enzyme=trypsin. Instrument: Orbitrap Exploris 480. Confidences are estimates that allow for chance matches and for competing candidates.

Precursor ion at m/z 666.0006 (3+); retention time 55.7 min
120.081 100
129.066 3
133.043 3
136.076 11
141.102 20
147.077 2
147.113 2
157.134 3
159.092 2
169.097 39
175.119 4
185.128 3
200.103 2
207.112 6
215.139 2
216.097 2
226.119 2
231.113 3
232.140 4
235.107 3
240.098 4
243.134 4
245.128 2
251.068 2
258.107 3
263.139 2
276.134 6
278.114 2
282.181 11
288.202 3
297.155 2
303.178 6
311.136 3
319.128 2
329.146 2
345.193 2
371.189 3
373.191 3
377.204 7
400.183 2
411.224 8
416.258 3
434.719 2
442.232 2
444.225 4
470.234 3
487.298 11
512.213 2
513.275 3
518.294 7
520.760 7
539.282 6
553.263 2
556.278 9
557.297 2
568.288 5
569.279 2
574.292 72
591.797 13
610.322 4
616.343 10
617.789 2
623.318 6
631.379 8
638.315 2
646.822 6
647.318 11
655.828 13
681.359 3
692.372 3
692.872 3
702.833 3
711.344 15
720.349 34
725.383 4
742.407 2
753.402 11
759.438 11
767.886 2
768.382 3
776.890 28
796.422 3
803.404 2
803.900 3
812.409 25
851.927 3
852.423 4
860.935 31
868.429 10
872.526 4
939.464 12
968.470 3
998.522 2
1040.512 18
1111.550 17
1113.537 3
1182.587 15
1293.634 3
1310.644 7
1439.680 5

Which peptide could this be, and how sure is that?
AGFPAIEQAATADHEALAGR (0.99)

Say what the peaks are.
  175.119 y1
  232.140 y2
  303.178 y3
  416.258 y4
  487.298 y5
  616.343 y6
  753.402 y7
  377.204 y7++
  868.429 y8
  434.719 y8++
  939.464 y9
  470.234 y9++
  1040.512 y10
  520.760 y10++
  1111.550 y11
  556.278 y11++
  1182.587 y12
  591.797 y12++
  1310.644 y13
  655.828 y13++
  1439.680 y14
  720.349 y14++
  776.890 y15++
  812.409 y16++
  860.935 y17++
  574.292 y17+++
  623.318 y18+++
  129.066 b2
  276.134 b3
  373.191 b4
  444.225 b5
  646.822 y13-H2O++
  647.318 y13-NH3++
  711.344 y14-H2O++
  767.886 y15-H2O++
  768.382 y15-NH3++
  803.404 y16-H2O++
  803.900 y16-NH3++
  851.927 y17-H2O++
  852.423 y17-NH3++
  345.193 a4
  141.102 internal-PA-CO
  157.134 internal-AI-CO
  169.097 internal-PA
  185.128 internal-AI
  200.103 internal-QA
  215.139 internal-IE-CO
  240.098 internal-EQ-H2O
  243.134 internal-IE
  245.128 internal-FP
  258.107 internal-EQ
  282.181 internal-PAI
  311.136 internal-EQA-H2O
  329.146 internal-EQA
  400.183 internal-EQAA
  411.224 internal-PAIE
  442.232 internal-AIEQ
  539.282 internal-PAIEQ
  610.322 internal-PAIEQA
  120.081 immonium F